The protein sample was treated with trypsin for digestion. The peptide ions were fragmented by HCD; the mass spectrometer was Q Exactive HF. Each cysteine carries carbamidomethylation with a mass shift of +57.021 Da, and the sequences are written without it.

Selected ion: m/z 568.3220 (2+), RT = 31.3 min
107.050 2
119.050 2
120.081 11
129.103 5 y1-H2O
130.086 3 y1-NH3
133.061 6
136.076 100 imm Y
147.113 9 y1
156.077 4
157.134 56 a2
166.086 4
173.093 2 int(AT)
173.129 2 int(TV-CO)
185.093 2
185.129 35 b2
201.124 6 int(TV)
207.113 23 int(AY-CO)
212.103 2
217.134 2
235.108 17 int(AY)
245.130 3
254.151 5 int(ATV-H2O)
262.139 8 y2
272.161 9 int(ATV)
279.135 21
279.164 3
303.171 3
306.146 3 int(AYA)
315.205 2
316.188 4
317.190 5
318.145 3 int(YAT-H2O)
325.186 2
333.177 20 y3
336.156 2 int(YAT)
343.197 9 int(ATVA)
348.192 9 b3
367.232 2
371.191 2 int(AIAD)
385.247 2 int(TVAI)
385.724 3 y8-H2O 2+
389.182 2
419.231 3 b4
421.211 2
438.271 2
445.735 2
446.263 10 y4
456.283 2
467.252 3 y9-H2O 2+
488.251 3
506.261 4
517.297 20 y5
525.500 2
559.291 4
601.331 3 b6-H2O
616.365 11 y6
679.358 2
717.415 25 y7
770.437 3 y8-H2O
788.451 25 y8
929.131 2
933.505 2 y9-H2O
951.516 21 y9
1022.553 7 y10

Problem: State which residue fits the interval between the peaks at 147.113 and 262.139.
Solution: Spacing 115.026 -> aspartate (D), residue mass 115.027.

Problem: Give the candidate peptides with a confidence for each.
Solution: {"LAYATVAIADK": "99%"}

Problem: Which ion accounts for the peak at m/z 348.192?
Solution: m/z 348.192, ion b3, the first 3 residues (LAY), charge 1+.

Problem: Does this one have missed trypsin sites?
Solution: Missed cleavages: none.

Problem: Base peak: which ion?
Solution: m/z 136.076 is assigned as imm Y, that is, the immonium ion of tyrosine.